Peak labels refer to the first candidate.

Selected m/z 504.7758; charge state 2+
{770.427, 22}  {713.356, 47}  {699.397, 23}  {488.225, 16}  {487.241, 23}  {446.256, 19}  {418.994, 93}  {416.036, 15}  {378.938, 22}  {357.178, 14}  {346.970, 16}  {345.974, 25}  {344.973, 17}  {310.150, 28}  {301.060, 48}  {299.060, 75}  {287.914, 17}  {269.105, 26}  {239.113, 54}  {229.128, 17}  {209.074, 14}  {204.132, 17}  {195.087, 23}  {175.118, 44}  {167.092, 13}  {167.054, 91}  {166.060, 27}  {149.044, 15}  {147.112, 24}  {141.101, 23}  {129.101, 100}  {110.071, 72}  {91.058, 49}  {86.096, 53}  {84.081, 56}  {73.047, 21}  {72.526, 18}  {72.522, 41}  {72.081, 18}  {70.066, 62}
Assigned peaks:
m/z 147.11: y1
m/z 204.13: y2
m/z 446.26: y4
m/z 699.40: y7
m/z 770.43: y8
m/z 239.11: b2
m/z 310.15: b3
m/z 129.10: y1-H2O
m/z 70.07: immonium P
m/z 72.08: immonium V
m/z 84.08: immonium K-NH3
m/z 86.10: immonium L/I
m/z 110.07: immonium H
Putative peptide: THAPVGLEGK
ID confidence: 0.99
Other possibilities: none
Molecular formula: C44H73N13O14 | Calculated monoisotopic mass: 1007.5400 Da | Matched intensity: 39% | Cleavages seen: 5 of 9 | Protein: Putative zinc-finger domain-containing protein (NITMOv2_3034, A0A0K2GF19) | Species: Nitrospira moscoviensis | Precursor neutral mass: 1007.537 Da

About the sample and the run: The analysed material came from Nitrospira moscoviensis. Conditions of this sample: run type: fraction series; strain: M-1; genome: NZ_CP011801.1; material: cells; medium: NOB mineral salts medium with nitrite; setting: membrane bioreactor, steady state; extract: soluble protein fraction, high pH reversed-phase fractionated; fraction: high pH fraction 2. For digestion, trypsin was used. Recorded on Q Exactive.